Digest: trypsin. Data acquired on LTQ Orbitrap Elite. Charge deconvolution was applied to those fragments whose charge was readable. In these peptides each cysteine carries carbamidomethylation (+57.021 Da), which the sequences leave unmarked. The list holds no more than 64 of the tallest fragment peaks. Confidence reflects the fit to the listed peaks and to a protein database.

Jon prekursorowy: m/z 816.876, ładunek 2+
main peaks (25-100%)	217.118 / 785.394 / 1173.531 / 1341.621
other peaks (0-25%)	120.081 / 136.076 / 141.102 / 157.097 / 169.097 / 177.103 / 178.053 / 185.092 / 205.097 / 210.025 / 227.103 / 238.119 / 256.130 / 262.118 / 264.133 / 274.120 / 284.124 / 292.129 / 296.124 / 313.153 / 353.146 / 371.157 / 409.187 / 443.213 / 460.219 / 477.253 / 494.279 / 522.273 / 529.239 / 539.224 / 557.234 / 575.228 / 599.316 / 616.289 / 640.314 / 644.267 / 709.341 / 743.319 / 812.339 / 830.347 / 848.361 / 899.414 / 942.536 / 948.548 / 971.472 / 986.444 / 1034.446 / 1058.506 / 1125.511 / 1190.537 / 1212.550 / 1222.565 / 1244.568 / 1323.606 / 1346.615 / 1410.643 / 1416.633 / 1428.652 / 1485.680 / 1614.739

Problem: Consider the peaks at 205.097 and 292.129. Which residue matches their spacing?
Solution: The observed gap, 87.032, agrees with the residue mass of serine (S), 87.032.

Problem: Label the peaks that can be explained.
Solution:
120.081 imm F
141.102 int(PA-CO)
157.097 int(SP-CO)
169.097 int(PA)
177.103 a2+
185.092 int(SP)
205.097 b2+
217.118 y2+
227.103 int(PE)
238.119 int(SPA-H2O)
256.130 int(SPA)
264.133 a3+
274.120 b3-H2O+
284.124 int(PAD)
292.129 b3+
313.153 int(GSPA)
371.157 int(SPAD)
443.213 y4+
460.219 b5+
557.234 b6-H2O+
575.228 int(DSWW)
599.316 y5+
644.267 b7-H2O+
743.319 int(PADSWW)
785.394 y6+
830.347 b8-H2O+
848.361 b8+
971.472 y7+
1058.506 y8+
1173.531 y9+
1190.537 b10+
1244.568 y10+
1323.606 y11-H2O+
1341.621 y11+
1410.643 y12-H2O+
1416.633 b12+
1428.652 y12+
1485.680 y13+

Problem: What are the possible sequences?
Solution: FGSPADSWWRPEPT
Chance of being right: 99%

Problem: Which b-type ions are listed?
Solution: b2, b3, b5, b8, b10 and b12.